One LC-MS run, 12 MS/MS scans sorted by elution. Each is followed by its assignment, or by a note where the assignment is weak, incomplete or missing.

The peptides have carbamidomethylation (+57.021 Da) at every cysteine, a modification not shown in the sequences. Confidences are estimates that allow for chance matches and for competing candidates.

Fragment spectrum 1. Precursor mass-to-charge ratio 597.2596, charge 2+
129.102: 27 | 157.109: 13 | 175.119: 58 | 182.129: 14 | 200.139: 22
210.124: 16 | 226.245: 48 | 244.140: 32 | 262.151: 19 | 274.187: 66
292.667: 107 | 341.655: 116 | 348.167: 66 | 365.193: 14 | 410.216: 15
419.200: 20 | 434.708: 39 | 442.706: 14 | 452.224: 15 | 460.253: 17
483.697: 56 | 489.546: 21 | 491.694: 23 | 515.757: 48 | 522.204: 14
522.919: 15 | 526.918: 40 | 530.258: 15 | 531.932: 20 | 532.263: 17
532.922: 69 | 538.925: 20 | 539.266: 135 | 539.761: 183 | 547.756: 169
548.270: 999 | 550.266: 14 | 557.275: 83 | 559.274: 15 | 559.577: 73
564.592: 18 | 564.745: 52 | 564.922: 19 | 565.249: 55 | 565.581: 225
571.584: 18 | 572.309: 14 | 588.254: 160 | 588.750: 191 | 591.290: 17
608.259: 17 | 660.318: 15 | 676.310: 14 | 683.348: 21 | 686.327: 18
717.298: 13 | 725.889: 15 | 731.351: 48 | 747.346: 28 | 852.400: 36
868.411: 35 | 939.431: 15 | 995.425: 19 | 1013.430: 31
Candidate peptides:
1) QVHAS[Phospho]MGEVR (confident)
Mods: phosphorylation on S5; Share of listed intensity explained: 48%; Order not shown by the fragments: Q1-V2, A4-S5, G7-E8
Fragment assignments: 157.109 = y1-H2O | 175.119 = y1 | 200.139 = a2 | 210.124 = b2-H2O | 274.187 = y2 | 348.167 = b3-NH3 | 365.193 = b3 | 419.200 = b4-NH3 | 434.708 = y8-H3PO4^2 | 460.253 = y4 | 483.697 = y8^2 | 548.270 = parent-H3PO4^2 | 588.254 = parent-H2O^2 | 588.750 = parent-NH3^2 | 591.290 = y5 | 660.318 = y6-H3PO4 | 731.351 = y7-H3PO4 | 868.411 = y8-H3PO4

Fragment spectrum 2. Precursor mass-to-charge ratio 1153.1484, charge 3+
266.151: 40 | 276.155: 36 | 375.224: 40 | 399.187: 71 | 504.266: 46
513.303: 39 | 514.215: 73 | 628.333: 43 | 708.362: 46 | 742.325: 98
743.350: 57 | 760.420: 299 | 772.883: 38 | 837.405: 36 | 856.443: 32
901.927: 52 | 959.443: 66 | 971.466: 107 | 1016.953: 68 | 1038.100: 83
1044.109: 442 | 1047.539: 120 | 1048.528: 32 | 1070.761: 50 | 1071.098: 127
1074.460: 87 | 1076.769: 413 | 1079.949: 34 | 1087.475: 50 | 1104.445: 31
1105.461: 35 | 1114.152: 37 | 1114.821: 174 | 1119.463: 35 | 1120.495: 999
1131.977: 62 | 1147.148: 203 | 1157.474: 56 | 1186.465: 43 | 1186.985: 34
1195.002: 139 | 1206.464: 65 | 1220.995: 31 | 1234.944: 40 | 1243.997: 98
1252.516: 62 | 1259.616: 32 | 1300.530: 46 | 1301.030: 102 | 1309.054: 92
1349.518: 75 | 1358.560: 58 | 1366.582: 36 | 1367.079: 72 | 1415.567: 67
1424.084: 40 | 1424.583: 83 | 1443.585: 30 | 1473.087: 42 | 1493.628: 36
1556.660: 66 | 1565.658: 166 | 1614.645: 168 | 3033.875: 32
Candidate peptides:
1) TKPSVDDLDGS[Phospho]DDDDEEERPDATN[Deamidated]GKAEVEK (probable)
Mods: phosphorylation on S11 and deamidation on N24; Share of listed intensity explained: 73%; Order not shown by the fragments: P3-V5, G10-S11, P20-D21, A22-N24, G25-A27, E30-K31
Fragment assignments: 276.155 = y2 | 375.224 = y3 | 399.187 = internal PSVD | 504.266 = y4 | 513.303 = b5 | 514.215 = internal PSVDD | 628.333 = b6 | 708.362 = y13^2 | 743.350 = b7 | 760.420 = y7 | 772.883 = y14^2 | 837.405 = y15^2 | 856.443 = b8 | 901.927 = y16^2 | 959.443 = y17^2 | 971.466 = b9 | 1016.953 = y18^2 | 1047.539 = y10 | 1074.460 = y19^2 | 1076.769 = y29^3 | 1119.463 = y30^3 | 1120.495 = parent-H3PO4^3 | 1131.977 = y20^2 | 1147.148 = parent-H2O^3 | 1195.002 = y22-H3PO4^2 | 1206.464 = y21-H2O^2 | 1243.997 = y22^2 | 1252.516 = y23-H3PO4^2 | 1259.616 = y12 | 1300.530 = b24-H3PO4^2 | 1301.030 = b24-H3PO4^2 isotope | 1309.054 = y24-H3PO4^2 | 1349.518 = b24^2 | 1366.582 = y25-H3PO4^2 | 1367.079 = y25-H3PO4^2 isotope | 1415.567 = y25^2 | 1424.084 = y26-H3PO4^2 | 1424.583 = y26-H3PO4^2 isotope | 1473.087 = y26^2 | 1565.658 = y29-H3PO4^2 | 1614.645 = y29^2

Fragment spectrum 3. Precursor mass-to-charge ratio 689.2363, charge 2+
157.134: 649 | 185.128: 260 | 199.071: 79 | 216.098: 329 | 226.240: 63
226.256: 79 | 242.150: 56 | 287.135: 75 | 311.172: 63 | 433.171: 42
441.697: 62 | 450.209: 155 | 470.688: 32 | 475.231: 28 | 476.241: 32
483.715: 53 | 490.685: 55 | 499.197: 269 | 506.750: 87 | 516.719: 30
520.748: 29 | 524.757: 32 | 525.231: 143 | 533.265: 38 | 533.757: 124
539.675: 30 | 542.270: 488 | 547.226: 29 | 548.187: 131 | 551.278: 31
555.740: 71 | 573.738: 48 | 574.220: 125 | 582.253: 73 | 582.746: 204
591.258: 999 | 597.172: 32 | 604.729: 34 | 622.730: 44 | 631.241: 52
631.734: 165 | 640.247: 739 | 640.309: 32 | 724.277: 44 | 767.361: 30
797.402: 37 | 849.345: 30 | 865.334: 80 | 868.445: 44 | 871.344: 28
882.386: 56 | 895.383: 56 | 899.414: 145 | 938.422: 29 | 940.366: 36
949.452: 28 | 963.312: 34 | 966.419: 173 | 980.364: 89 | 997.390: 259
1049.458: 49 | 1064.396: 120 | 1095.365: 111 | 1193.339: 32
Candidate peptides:
1) ALGS[Phospho]FRS[Phospho]NAT[Phospho]N (confident)
Mods: phosphorylation on S4, phosphorylation on S7 and phosphorylation on T10; Share of listed intensity explained: 40%; Order not shown by the fragments: A1-L2, S4-A9, T10-N11
Fragment assignments: 157.134 = a2 | 185.128 = b2 | 216.098 = y2-H3PO4 | 242.150 = b3 | 287.135 = y3-H3PO4 | 311.172 = b4-H3PO4 | 483.715 = b9-H3PO4^2 | 548.187 = y9-H3PO4^2 | 574.220 = b10-H3PO4^2 | 597.172 = y9^2 | 604.729 = y10-H3PO4^2 | 640.247 = parent-H3PO4^2 | 724.277 = y6-H3PO4 | 871.344 = y7-H3PO4 | 895.383 = b8-H3PO4 | 966.419 = b9-H3PO4 | 1064.396 = b9 | 1095.365 = y9-H3PO4 | 1193.339 = y9

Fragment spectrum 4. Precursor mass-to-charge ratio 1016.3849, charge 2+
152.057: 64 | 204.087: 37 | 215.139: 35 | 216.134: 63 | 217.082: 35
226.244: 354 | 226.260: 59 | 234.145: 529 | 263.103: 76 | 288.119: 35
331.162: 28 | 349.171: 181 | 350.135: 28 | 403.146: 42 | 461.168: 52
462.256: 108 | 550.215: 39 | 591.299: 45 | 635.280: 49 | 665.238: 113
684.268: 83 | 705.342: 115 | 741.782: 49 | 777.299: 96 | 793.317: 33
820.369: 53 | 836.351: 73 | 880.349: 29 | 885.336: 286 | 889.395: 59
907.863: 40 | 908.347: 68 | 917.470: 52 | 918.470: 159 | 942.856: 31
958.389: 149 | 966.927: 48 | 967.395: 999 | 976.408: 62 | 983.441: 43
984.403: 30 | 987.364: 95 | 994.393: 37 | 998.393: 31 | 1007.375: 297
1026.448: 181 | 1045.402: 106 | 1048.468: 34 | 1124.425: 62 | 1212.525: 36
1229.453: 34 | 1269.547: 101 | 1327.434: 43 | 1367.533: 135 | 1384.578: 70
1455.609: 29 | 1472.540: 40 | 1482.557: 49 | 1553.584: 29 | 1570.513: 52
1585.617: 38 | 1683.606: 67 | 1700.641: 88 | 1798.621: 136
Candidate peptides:
1) FDSEAN[Deamidated]GWHS[Phospho]DNELDSK (probable)
Mods: deamidation on N6 and phosphorylation on S10; Share of listed intensity explained: 80%; Order not shown by the fragments: G7-W8, S16-K17
Fragment assignments: 216.134 = y2-H2O | 217.082 = internal SE | 234.145 = y2 | 263.103 = b2 | 288.119 = internal SEA | 331.162 = y3-H2O | 349.171 = y3 | 350.135 = b3 | 403.146 = internal DSEA | 461.168 = b4-H2O | 462.256 = y4 | 550.215 = b5 | 591.299 = y5 | 635.280 = y11-H3PO4^2 | 665.238 = b6 | 684.268 = y11^2 | 705.342 = y6 | 741.782 = y12^2 | 777.299 = y13^2 | 793.317 = b14-H3PO4^2 | 820.369 = y7 | 836.351 = y15-H3PO4^2 | 880.349 = a8 | 885.336 = y15^2 | 889.395 = y8-H3PO4 | 908.347 = b8 | 942.856 = y16^2 | 967.395 = parent-H3PO4^2 | 987.364 = y8 | 1007.375 = parent-H2O^2 | 1026.448 = y9-H3PO4 | 1045.402 = b9 | 1124.425 = y9 | 1212.525 = y10-H3PO4 | 1229.453 = b11-H3PO4 | 1269.547 = y11-H3PO4 | 1327.434 = b11 | 1367.533 = y11 | 1384.578 = y12-H3PO4 | 1455.609 = y13-H3PO4 | 1472.540 = b13-H3PO4 | 1482.557 = y12 | 1553.584 = y13 | 1570.513 = b13 | 1585.617 = b14-H3PO4 | 1683.606 = b14 | 1700.641 = b15-H3PO4 | 1798.621 = b15

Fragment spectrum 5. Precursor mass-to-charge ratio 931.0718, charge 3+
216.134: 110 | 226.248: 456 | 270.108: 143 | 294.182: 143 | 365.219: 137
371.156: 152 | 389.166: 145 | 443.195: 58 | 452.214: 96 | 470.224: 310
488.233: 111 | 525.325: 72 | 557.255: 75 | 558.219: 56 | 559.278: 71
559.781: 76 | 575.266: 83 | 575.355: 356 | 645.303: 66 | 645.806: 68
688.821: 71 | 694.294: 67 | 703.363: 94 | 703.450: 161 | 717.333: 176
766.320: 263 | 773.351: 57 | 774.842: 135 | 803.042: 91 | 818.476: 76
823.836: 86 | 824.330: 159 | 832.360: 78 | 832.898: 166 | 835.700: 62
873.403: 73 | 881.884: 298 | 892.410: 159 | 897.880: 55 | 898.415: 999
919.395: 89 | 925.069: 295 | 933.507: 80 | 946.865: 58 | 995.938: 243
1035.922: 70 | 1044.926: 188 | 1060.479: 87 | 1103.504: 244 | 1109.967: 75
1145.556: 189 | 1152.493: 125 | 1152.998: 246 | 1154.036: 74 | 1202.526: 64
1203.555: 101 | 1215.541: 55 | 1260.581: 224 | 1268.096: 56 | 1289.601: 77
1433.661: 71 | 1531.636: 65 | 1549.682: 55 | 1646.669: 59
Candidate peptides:
1) GTETVSKPVMDN[Deamidated]GSGDS[Phospho]DDDKPLAFK (probable)
Mods: deamidation on N12 and phosphorylation on S17; Share of listed intensity explained: 77%; Order not shown by the fragments: G1-T4, P8-V9, M10-D11, G13-S14, G15-D16, S17-D18, P22-L23, F25-K26
Fragment assignments: 216.134 = internal SK | 270.108 = b3-H2O | 294.182 = y2 | 365.219 = y3 | 371.156 = b4-H2O | 389.166 = b4 | 443.195 = internal PVMD | 470.224 = b5-H2O | 488.233 = b5 | 557.255 = b6-H2O | 559.278 = y10-H3PO4^2 | 559.781 = y10-H3PO4^2 isotope | 575.266 = b6 | 575.355 = y5 | 645.303 = y12-H3PO4^2 | 645.806 = y12-H3PO4^2 isotope | 688.821 = y13-H3PO4^2 | 694.294 = y12^2 | 703.363 = b7 | 703.450 = y6 | 717.333 = y14-H3PO4^2 | 766.320 = y14^2 | 774.842 = y15-H3PO4^2 | 818.476 = y7 | 823.836 = y15^2 | 824.330 = y15^2 isotope | 832.360 = y16-H3PO4^2 | 897.880 = y17-H3PO4^2 | 898.415 = parent-H3PO4^3 | 925.069 = parent-H2O^3 | 933.507 = y8 | 946.865 = y17^2 | 995.938 = y19-H3PO4^2 | 1035.922 = y19-H2O^2 | 1044.926 = y19^2 | 1103.504 = y21-H3PO4^2 | 1145.556 = b11 | 1152.493 = y21^2 | 1152.998 = y21^2 isotope | 1203.555 = y23-H3PO4^2 | 1215.541 = y10 | 1260.581 = b12 | 1268.096 = y24-H3PO4^2 | 1289.601 = y12-H3PO4 | 1433.661 = y14-H3PO4 | 1531.636 = y14 | 1646.669 = y15

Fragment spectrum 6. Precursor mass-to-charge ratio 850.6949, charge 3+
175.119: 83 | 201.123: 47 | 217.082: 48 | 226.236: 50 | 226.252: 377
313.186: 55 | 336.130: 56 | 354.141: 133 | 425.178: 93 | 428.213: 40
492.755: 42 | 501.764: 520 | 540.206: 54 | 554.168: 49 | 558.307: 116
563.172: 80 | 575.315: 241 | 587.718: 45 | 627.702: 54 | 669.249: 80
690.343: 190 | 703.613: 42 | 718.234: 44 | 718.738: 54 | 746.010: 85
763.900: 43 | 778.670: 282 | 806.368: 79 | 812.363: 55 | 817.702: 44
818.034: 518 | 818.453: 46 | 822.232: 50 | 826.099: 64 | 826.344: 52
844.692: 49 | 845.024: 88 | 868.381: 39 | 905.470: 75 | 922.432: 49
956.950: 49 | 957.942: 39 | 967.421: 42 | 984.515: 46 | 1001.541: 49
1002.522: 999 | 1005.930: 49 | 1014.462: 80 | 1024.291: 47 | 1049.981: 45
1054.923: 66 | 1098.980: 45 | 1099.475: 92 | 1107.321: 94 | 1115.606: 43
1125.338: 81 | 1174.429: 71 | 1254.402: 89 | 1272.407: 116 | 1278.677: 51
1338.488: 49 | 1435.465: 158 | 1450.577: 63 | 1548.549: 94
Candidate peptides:
1) SEHADS[Phospho]DSDTFYIPSKN[Deamidated]ASIER (probable)
Mods: phosphorylation on S6 and deamidation on N17; Share of listed intensity explained: 83%; Order not shown by the fragments: S1-E2, S8-D9, S15-K16, A18-E21
Fragment assignments: 175.119 = y1 | 201.123 = internal SI | 217.082 = b2 | 313.186 = internal PSK | 336.130 = b3-H2O | 354.141 = b3 | 425.178 = b4 | 428.213 = internal PSKN[Deamidated] | 492.755 = y9-H2O^2 | 501.764 = y9^2 | 540.206 = b5 | 554.168 = b10-H2O^2 | 558.307 = y10^2 | 563.172 = b10^2 | 575.315 = y5 | 587.718 = b11-H3PO4^2 | 627.702 = b11-H2O^2 | 669.249 = b12-H3PO4^2 | 690.343 = y6 | 718.234 = b12^2 | 718.738 = b12^2 isotope | 763.900 = y13^2 | 778.670 = y20^3 | 818.034 = parent-H3PO4^3 | 822.232 = b7 | 844.692 = parent-H2O^3 | 845.024 = parent-NH3^3 | 905.470 = y8 | 922.432 = y16^2 | 956.950 = y17-H3PO4^2 | 984.515 = y9-H2O | 1002.522 = y9 | 1005.930 = y17^2 | 1014.462 = y18-H3PO4^2 | 1024.291 = b9 | 1049.981 = y19-H3PO4^2 | 1098.980 = y19^2 | 1099.475 = y19^2 isotope | 1107.321 = b10-H2O | 1115.606 = y10 | 1125.338 = b10 | 1174.429 = b11-H3PO4 | 1254.402 = b11-H2O | 1272.407 = b11 | 1278.677 = y11 | 1435.465 = b12 | 1450.577 = b13-H3PO4 | 1548.549 = b13

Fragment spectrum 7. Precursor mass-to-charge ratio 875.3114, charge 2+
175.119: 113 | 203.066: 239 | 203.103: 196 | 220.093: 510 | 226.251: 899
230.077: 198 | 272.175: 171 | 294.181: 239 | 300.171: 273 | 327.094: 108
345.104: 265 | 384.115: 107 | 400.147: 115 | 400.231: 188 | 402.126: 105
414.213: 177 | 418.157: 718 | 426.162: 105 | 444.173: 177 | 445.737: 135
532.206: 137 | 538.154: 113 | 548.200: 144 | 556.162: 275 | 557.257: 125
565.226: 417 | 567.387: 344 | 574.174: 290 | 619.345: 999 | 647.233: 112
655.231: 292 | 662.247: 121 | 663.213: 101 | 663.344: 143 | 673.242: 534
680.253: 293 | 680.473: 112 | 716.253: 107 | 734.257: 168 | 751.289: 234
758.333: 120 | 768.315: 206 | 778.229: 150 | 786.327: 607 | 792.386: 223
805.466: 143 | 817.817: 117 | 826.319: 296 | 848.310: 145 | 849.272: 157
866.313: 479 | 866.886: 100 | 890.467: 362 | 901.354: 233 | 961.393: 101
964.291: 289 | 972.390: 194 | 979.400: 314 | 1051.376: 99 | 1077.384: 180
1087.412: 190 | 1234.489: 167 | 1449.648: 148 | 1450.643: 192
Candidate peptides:
1) GGDN[Deamidated]GGDVIDADFT[Phospho]DSN (probable)
Mods: deamidation on N4 and phosphorylation on T14; Share of listed intensity explained: 53%; Order not shown by the fragments: G1-D3, G6-D7, T14-D15, S16-N17
Fragment assignments: 203.066 = y2-NH3 | 220.093 = y2 | 230.077 = b3 | 327.094 = b4-H2O | 345.104 = b4 | 384.115 = b5-H2O | 402.126 = b5 | 418.157 = y4-H3PO4 | 556.162 = b7-H2O | 565.226 = y5-H3PO4 | 574.174 = b7 | 655.231 = b8-H2O | 673.242 = b8 | 680.253 = y6-H3PO4 | 751.289 = y7-H3PO4 | 758.333 = a9 | 768.315 = b9-H2O | 778.229 = y6 | 786.327 = b9 | 826.319 = parent-H3PO4^2 | 849.272 = y7 | 866.313 = parent-H2O^2 | 901.354 = b10 | 964.291 = y8 | 972.390 = b11 | 979.400 = y9-H3PO4 | 1077.384 = y9 | 1087.412 = b12 | 1234.489 = b13

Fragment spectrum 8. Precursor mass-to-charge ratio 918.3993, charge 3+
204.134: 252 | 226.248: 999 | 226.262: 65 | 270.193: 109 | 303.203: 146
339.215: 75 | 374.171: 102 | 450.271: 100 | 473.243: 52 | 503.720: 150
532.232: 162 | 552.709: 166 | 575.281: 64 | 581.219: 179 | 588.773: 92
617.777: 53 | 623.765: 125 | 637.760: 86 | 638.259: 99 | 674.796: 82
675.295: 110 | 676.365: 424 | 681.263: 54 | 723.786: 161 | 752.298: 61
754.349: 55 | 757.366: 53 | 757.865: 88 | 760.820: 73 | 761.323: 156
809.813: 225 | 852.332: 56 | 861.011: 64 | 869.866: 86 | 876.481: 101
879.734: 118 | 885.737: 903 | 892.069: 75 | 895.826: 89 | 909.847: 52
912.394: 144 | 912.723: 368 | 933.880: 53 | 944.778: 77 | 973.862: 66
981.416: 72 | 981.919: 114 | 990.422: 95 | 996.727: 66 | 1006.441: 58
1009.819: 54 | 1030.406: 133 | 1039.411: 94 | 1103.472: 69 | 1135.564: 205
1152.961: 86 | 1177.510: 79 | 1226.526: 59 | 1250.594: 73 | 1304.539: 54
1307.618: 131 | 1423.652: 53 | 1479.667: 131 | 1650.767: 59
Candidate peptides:
1) RLS[Phospho]EDGNHDGIGDGN[Deamidated]GSDSLPEFVGK (probable)
Mods: phosphorylation on S3 and deamidation on N15; Share of listed intensity explained: 67%; Order not shown by the fragments: R1-L2, S3-D5, G6-N7, H8-D9, G12-D13, G16-D18, S19-L20, P21-E22, G25-K26
Fragment assignments: 204.134 = y2 | 270.193 = b2 | 303.203 = y3 | 339.215 = b3-H3PO4 | 374.171 = internal PEF | 450.271 = y4 | 473.243 = internal PEFV | 503.720 = b9-H3PO4^2 | 532.232 = b10-H3PO4^2 | 552.709 = b9^2 | 581.219 = b10^2 | 588.773 = b11-H3PO4^2 | 637.760 = b11^2 | 638.259 = b11^2 isotope | 674.796 = b13-H3PO4^2 | 675.295 = b13-H3PO4^2 isotope | 676.365 = y6 | 681.263 = b5 | 723.786 = b13^2 | 752.298 = b14^2 | 754.349 = b7-H3PO4 | 760.820 = b15-H3PO4^2 | 809.813 = b15^2 | 852.332 = b7 | 876.481 = y8 | 885.737 = parent-H3PO4^3 | 912.394 = parent-H2O^3 | 912.723 = parent-NH3^3 | 933.880 = b19-H3PO4^2 | 973.862 = b19-H2O^2 | 990.422 = b20-H3PO4^2 | 1006.441 = b9-H3PO4 | 1030.406 = b20-H2O^2 | 1039.411 = b20^2 | 1103.472 = b22-H3PO4^2 | 1135.564 = y11 | 1226.526 = b24-H3PO4^2 | 1250.594 = y12 | 1307.618 = y13 | 1479.667 = y15

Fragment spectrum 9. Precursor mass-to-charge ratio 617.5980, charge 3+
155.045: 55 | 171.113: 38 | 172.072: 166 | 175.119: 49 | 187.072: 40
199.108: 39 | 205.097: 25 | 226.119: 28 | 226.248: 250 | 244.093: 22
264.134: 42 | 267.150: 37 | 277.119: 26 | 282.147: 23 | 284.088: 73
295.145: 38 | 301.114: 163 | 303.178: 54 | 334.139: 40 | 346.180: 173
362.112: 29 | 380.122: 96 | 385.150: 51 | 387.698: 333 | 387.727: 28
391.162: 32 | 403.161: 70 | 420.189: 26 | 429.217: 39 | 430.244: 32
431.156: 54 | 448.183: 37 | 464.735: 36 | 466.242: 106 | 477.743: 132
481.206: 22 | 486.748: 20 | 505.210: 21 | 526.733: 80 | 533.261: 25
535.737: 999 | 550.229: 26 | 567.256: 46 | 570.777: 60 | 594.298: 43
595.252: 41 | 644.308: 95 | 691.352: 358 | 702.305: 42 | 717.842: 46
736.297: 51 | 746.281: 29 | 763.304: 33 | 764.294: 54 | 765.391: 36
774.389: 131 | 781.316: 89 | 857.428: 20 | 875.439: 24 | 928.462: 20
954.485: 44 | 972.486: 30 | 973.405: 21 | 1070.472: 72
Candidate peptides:
1) GNEFFGEPTT[Phospho]PQYGAR (confident)
Mods: phosphorylation on T10; Share of listed intensity explained: 76%; Order not shown by the fragments: G1-N2, G6-E7, P8-T10, G14-A15
Fragment assignments: 155.045 = b2-NH3 | 171.113 = internal PT-CO | 172.072 = b2 | 175.119 = y1 | 187.072 = internal GE | 199.108 = internal PT | 205.097 = internal FG | 226.119 = internal PQ | 244.093 = internal NE | 267.150 = internal FF-CO | 277.119 = internal EF | 284.088 = b3-NH3 | 295.145 = internal FF | 301.114 = b3 | 303.178 = y3 | 334.139 = internal FGE | 346.180 = y6^2 | 362.112 = internal PTT[Phospho]-H2O | 380.122 = internal PTT[Phospho] | 387.698 = y7-H3PO4^2 | 391.162 = internal NEF | 420.189 = a4 | 431.156 = b4-NH3 | 448.183 = b4 | 466.242 = y4 | 481.206 = internal EFFG | 486.748 = y9-H3PO4^2 | 526.733 = y9-H2O^2 | 535.737 = y9^2 | 567.256 = a5 | 594.298 = y5 | 595.252 = b5 | 691.352 = y6 | 702.305 = y12^2 | 763.304 = b7-H2O | 764.294 = b7-NH3 | 774.389 = y7-H3PO4 | 781.316 = b7 | 875.439 = y8-H3PO4 | 972.486 = y9-H3PO4 | 1070.472 = y9

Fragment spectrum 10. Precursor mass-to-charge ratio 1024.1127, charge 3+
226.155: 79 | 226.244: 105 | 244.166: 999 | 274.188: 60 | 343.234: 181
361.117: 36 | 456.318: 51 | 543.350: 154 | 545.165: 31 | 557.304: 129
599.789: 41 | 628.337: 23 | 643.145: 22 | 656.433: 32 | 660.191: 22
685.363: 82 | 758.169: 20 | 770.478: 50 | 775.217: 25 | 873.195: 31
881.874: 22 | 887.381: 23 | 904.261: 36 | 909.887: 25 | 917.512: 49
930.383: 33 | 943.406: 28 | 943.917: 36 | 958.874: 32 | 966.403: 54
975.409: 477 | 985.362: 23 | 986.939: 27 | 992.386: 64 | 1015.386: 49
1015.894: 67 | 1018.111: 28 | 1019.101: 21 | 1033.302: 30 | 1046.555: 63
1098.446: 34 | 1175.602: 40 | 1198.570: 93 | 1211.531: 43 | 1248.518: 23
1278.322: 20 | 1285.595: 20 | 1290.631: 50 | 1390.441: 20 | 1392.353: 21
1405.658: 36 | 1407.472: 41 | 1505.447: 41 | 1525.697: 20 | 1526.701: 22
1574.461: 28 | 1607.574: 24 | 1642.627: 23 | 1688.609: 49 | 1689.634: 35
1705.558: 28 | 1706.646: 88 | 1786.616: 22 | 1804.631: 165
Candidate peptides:
1) S[Phospho]RSDSSN[Deamidated]GLLLSGSDNNSPSDDVGAPADVR (probable)
Mods: phosphorylation on S1 and deamidation on N7; Share of listed intensity explained: 15%; From protein: Diacylglycerol O-acyltransferase 1 (DGAT1, Q9SLD2); Order not shown by the fragments: S1-L9, S12-N17, P19-V23, P26-D28, V29-R30
Fragment assignments: 274.188 = y2 | 557.304 = y5 | 599.789 = y12^2 | 628.337 = y6 | 685.363 = y7 | 887.381 = b9-H3PO4 | 985.362 = b9 | 986.939 = y20^2 | 1018.111 = parent-H2O^3 | 1098.446 = b10 | 1198.570 = y12 | 1211.531 = b11 | 1248.518 = b25-H2O^2 | 1285.595 = y13

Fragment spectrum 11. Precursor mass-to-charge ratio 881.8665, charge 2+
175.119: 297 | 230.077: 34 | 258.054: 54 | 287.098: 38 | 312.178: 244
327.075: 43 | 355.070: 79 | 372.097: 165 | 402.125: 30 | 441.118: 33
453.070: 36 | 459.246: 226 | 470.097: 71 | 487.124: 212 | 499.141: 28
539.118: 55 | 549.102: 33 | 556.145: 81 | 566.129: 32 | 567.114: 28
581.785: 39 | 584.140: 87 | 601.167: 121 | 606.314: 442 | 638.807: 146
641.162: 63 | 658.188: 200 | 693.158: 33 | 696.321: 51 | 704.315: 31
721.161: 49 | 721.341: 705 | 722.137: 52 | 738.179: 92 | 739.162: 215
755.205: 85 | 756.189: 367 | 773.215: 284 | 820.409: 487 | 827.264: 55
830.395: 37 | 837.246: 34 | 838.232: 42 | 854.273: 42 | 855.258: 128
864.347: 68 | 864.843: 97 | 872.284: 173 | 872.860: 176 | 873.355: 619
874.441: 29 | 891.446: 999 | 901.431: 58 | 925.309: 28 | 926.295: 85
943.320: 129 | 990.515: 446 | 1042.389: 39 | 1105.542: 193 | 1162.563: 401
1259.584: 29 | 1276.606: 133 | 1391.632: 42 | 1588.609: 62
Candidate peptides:
1) CN[Ammonia-loss]NDNGDVAVDFFHR (possible)
2) CNN[Ammonia-loss]DNGDVAVDFFHR (unlikely)
Localization is not certain.
Fragment assignments (first sequence): 175.119 = y1 | 230.077 = internal ND | 258.054 = b2 | 287.098 = internal DNG | 312.178 = y2 | 355.070 = b3-NH3 | 372.097 = b3 | 402.125 = internal DNGD | 459.246 = y3 | 470.097 = b4-NH3 | 487.124 = b4 | 581.785 = y10^2 | 584.140 = b5-NH3 | 601.167 = b5 | 606.314 = y4 | 638.807 = y11^2 | 641.162 = b6-NH3 | 658.188 = b6 | 696.321 = y12^2 | 704.315 = y5-NH3 | 721.341 = y5 | 755.205 = b7-H2O | 756.189 = b7-NH3 | 773.215 = b7 | 820.409 = y6 | 854.273 = b8-H2O | 855.258 = b8-NH3 | 872.284 = b8 | 872.860 = parent-H2O^2 | 873.355 = parent-NH3^2 | 891.446 = y7 | 925.309 = b9-H2O | 926.295 = b9-NH3 | 943.320 = b9 | 990.515 = y8 | 1042.389 = b10 | 1105.542 = y9 | 1162.563 = y10 | 1259.584 = y11-NH3 | 1276.606 = y11 | 1391.632 = y12 | 1588.609 = b14

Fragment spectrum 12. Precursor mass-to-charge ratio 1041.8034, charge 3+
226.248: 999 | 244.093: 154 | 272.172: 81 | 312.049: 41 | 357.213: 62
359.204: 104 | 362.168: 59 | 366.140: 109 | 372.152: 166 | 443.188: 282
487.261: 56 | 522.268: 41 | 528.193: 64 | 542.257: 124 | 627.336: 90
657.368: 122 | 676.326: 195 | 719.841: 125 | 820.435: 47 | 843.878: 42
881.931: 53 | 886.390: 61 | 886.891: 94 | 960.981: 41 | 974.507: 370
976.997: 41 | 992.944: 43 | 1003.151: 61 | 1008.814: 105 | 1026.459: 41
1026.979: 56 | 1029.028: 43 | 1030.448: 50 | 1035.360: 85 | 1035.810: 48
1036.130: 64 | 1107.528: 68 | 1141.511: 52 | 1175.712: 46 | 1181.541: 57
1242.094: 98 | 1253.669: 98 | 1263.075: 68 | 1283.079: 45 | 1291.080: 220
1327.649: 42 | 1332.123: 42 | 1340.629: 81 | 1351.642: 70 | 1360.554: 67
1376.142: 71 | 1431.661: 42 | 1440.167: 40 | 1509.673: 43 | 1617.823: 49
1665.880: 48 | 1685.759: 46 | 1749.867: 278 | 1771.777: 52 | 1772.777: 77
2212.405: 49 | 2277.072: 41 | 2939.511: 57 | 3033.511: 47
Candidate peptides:
1) DQQAVGYM[Oxidation]ANHEPLNSPLS[Phospho]PGYGLQSPR via the M+1 peak (confident)
Mods: oxidation on M8 and phosphorylation on S19; Share of listed intensity explained: 53%; Order not shown by the fragments: D1-Q2, G6-M8, A9-E12, P13-N15, P17-L18, P20-G21, G23-L24, P27-R28
Fragment assignments: 244.093 = b2 | 272.172 = y2 | 359.204 = y3 | 372.152 = b3 | 443.188 = b4 | 487.261 = y4 | 522.268 = y10-H3PO4^2 | 542.257 = b5 | 627.336 = y12-H3PO4^2 | 657.368 = y6 | 676.326 = y12^2 | 719.841 = y13^2 | 820.435 = y7 | 881.931 = y16^2 | 886.390 = b16^2 | 886.891 = b16^2 isotope | 974.507 = y9 | 1008.814 = parent-H3PO4^3 | 1107.528 = y20^2 | 1141.511 = y10 | 1242.094 = y23-H3PO4^2 | 1253.669 = y12-H3PO4 | 1291.080 = y23^2 | 1340.629 = y24^2 | 1351.642 = y12 | 1360.554 = b12 | 1376.142 = y25^2 | 1431.661 = y26-NH3^2 | 1440.167 = y26^2 | 1771.777 = b16 | 1772.777 = b16 isotope

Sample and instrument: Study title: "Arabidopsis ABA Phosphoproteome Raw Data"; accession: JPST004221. This sample is of Arabidopsis thaliana origin. Digestion: trypsin. Instrument used: Q Exactive. Fragmentation used: HCD.